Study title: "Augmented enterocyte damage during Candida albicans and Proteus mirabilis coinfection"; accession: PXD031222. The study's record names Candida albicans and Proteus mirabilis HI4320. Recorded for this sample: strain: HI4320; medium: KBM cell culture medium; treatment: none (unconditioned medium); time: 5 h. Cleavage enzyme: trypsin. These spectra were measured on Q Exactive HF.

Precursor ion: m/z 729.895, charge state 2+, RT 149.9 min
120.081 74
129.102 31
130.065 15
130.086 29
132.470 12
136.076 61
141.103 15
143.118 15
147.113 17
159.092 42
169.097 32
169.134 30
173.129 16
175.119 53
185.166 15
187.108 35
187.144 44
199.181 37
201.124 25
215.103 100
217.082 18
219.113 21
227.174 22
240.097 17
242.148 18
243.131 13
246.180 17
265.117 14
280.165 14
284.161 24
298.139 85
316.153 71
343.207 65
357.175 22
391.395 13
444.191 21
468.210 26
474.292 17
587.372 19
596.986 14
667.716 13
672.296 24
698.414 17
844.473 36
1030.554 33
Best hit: VDTIWEQLDIVK
Reliability: 99%
Modified residues: none
Matched intensity: 42%
Bond coverage: 8 of 11
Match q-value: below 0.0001
Source protein: 3-octaprenyl-4-hydroxybenzoate carboxy-lyase (ubiD, B4EWD9)
Species: Proteus mirabilis
Order taken from the database: V1-D2, E6-Q7, D9-I10
What each peak is: 129.10 (y1-H2O) | 130.09 (y1-NH3) | 147.11 (y1) | 159.09 (Imm-W) | 187.11 (a2) | 215.10 (b2) | 246.18 (y2) | 298.14 (b3-H2O) | 316.15 (b3) | 357.18 (int QLD) | 474.29 (y4) | 587.37 (y5) | 698.41 (y6-NH3) | 844.47 (y7) | 1030.55 (y8)